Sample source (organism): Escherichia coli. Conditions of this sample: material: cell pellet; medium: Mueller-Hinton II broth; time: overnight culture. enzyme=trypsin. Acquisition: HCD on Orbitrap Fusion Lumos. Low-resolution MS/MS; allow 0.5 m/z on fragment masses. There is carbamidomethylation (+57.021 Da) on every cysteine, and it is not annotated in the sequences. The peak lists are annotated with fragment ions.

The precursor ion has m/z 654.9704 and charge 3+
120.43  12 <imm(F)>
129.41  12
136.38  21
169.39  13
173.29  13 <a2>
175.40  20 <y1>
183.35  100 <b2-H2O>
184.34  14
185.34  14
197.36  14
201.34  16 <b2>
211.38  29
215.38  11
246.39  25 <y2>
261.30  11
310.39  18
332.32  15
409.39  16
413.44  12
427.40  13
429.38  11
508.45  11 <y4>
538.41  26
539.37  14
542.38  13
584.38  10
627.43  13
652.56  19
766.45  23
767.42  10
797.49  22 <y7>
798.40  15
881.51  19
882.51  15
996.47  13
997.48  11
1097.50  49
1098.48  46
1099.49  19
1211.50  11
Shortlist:
  EAPAGDIM(+15.99)DHIAAFFDAR 0.90
Mods: oxidation on M8
Molecular formula: C86H127N23O28S
Error: -2.4 ppm
Matched intensity: 29%
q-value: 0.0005
Protein: Dihydropteroate synthase (sul2, F2WK63)